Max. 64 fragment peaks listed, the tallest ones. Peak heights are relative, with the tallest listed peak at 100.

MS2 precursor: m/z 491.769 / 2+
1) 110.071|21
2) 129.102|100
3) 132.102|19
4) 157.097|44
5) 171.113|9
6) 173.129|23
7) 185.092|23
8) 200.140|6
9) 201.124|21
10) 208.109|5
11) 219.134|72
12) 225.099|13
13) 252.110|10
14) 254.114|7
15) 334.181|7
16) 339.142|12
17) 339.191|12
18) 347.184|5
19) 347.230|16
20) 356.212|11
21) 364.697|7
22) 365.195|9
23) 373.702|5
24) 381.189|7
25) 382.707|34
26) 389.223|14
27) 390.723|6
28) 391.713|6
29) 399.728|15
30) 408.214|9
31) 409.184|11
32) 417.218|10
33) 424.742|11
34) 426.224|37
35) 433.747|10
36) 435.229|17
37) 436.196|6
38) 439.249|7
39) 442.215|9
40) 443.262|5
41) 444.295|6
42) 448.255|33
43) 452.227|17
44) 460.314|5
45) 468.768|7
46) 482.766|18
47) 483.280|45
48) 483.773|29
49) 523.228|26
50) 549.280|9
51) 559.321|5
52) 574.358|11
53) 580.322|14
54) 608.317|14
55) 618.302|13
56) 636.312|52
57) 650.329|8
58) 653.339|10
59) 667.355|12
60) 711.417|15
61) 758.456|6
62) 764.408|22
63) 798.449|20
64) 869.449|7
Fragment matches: 132.102 is y1; 219.134 is y2; 347.230 is y3; 460.314 is y4; 574.358 is y5; 711.417 is y6; 356.212 is y6++; 798.449 is y7; 399.728 is y7++; 448.255 is y8++; 185.092 is b2; 409.184 is b4; 523.228 is b5; 636.312 is b6; 764.408 is b7; 382.707 is b7++; 426.224 is b8++; 201.124 is y2-H2O; 390.723 is y7-H2O++; 439.249 is y8-H2O++; 254.114 is b3-H2O; 618.302 is b6-H2O; 373.702 is b7-H2O++; 417.218 is b8-H2O++; 157.097 is a2; 381.189 is a4; 608.317 is a6; 482.766 is precursor-H2O++; 225.099 is internal SH; 252.110 is internal HN; 339.142 is internal SHN; 365.195 is internal HNL; 436.196 is internal PSHN; 443.262 is internal NLKS; 452.227 is internal SHNL; 549.280 is internal PSHNL; 110.071 is Imm-H
Top hit: SPSHNLKSL - almost certain
Mods: none
Molecular formula: C42H71N13O14
Explained intensity: 63%
Cleavages seen: 8 of 8
Protein match: WD repeat-containing protein 11 (WDR11, Q9BZH6)
Protein's organism: Homo sapiens
Residues the ladder does not order: none

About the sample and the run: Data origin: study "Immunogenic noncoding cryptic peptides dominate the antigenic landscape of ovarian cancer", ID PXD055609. The sample analysed here came from Homo sapiens. Conditions of this sample: clinical group: metastatic ovarian cancer; extract: HLA class I immunopeptidome. There was no protease digestion in this experiment. Acquisition: HCD on Orbitrap Eclipse.